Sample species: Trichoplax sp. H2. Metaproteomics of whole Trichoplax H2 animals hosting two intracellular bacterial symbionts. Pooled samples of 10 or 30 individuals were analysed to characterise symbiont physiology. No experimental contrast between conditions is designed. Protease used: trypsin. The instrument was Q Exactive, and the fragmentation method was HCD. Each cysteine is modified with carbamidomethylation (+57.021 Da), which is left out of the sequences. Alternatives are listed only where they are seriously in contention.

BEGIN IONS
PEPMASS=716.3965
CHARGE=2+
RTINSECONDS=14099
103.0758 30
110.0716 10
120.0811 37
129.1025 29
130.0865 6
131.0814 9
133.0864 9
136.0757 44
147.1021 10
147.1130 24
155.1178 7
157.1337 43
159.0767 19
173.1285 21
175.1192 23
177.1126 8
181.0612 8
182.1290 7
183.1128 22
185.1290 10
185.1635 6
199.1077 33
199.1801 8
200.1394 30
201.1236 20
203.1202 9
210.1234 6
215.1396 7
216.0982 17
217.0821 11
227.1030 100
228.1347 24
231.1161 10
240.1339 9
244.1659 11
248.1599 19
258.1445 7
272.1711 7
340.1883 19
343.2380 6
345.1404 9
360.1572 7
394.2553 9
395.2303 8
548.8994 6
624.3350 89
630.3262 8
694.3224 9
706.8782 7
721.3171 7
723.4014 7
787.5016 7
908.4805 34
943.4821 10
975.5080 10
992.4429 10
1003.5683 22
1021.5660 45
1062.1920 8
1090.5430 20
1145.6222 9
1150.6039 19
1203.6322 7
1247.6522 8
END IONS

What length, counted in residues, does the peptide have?
Number of residues: 13.

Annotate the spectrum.
147.11 y1; 248.16 y2; 395.23 y3; 723.40 y6; 908.48 y8; 1021.57 y9; 1150.60 y10; 1247.65 y11; 624.34 y11^2; 185.13 b2; 129.10 y1-18; 130.09 y1-17; 1003.57 y9-18; 157.13 a2; 340.19 internal LPE; 120.08 imm F

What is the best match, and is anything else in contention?
#1 ALPEIGQTNLFTK, probability 99%

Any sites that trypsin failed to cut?
There are none.